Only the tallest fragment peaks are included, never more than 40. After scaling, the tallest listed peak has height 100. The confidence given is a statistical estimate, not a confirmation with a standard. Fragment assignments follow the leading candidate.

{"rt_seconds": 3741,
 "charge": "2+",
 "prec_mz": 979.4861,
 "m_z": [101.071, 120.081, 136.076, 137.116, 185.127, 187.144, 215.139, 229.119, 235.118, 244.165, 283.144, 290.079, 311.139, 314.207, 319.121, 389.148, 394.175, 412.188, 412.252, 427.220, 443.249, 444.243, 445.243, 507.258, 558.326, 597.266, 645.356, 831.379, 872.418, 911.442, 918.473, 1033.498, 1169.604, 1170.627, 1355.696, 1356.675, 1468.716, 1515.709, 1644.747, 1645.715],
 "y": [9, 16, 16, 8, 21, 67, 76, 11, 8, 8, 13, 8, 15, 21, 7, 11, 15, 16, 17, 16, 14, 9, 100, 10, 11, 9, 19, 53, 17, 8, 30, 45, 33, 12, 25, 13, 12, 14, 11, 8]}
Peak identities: 185.127: y1 +R[Label:13C(6)15N(4)] | 445.243: y3 +PY | 558.326: y4 +I | 645.356: y5 +S | 918.473: y7 +C[Carbamidomethyl]L | 1033.498: y8 +D | 1169.604: y9 +K[Label:13C(6)15N(2)] | 1355.696: y10 +W | 1515.709: y11 +C[Carbamidomethyl] | 1644.747: y12 +E | 872.418: y13 2+ +V | 215.139: b2 +TL | 314.207: b3 +V | 443.249: b4 +E | 187.144: a2 | 229.119: internal VE | 290.079: internal EC[Carbamidomethyl] | 389.148: internal VEC[Carbamidomethyl] | 136.076: immonium Y
First choice: TLVEC[Carbamidomethyl]WK[Label:13C(6)15N(2)]DC[Carbamidomethyl]LSIPYR[Label:13C(6)15N(4)]
How sure: 0.99
Mass error: +1.0 ppm; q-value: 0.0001; Organism: Homo sapiens; Measured neutral mass: 1956.958 Da

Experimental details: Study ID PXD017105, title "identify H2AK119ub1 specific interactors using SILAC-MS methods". Biological source: Homo sapiens. The protease used was trypsin. Tandem mass spectra were obtained on Q Exactive by means of HCD fragmentation.